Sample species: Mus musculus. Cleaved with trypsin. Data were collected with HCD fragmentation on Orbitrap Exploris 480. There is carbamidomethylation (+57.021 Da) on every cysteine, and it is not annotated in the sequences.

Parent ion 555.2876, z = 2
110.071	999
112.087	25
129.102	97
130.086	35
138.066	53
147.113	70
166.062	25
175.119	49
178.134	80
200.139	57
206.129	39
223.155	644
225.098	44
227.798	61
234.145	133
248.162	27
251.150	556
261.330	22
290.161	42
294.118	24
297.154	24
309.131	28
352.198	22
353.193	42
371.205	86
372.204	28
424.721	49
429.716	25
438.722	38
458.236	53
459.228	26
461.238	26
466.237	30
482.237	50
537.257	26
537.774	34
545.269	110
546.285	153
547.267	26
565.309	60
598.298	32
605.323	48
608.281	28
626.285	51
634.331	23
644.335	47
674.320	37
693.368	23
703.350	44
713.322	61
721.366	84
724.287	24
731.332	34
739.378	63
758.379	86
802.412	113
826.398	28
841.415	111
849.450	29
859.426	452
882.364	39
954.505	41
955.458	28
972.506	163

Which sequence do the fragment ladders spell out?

The precursor at m/z 555.2876 with charge 2+ has a neutral mass of 1108.561 Da.

y series | from C-terminus | start H2O + H+ (19.018):
y1 147.113: +128.095 = K
y2 234.145: +87.032 = S
y3 371.205: +137.060 = H
y4 458.236: +87.031 = S
y5 545.269: +87.033 = S
y6 644.335: +99.066 = V
y7 758.379: +114.044 = N
y8 859.426: +101.047 = T
y9 972.506: +113.080 = L/I
Delta (MH+ - last y): 137.06 = H

b series from the N-terminal end, starting value H+ (1.007):
b2 251.150: +250.143 = a gap that could be H + L/I
b3 352.198: +101.048 = T
b4 466.237: +114.039 = N
b5 565.309: +99.072 = V
b7 739.378: +174.069 = maybe S + S
From the final b ion to the full peptide (MH+, water subtracted): 352.18 = a stretch that the mass alone does not identify

This spectrum was matched to HLTNVSSHSK, which has a computed mass of 1108.563 Da. The mass differences alone cannot distinguish L from I.

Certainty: very strong, 99%
Peak assignments:
147.113  y1
234.145  y2
371.205  y3
458.236  y4
545.269  y5
644.335  y6
758.379  y7
859.426  y8
972.506  y9
251.150  b2
352.198  b3
466.237  b4
565.309  b5
739.378  b7
438.722  b8++
482.237  b9++
129.102  y1-H2O
130.086  y1-NH3
353.193  y3-H2O
841.415  y8-H2O
954.505  y9-H2O
634.331  b6-H2O
721.366  b7-H2O
429.716  b8-H2O++
223.155  a2
546.285  precursor-H2O++
225.098  internal-SH
110.071  imm H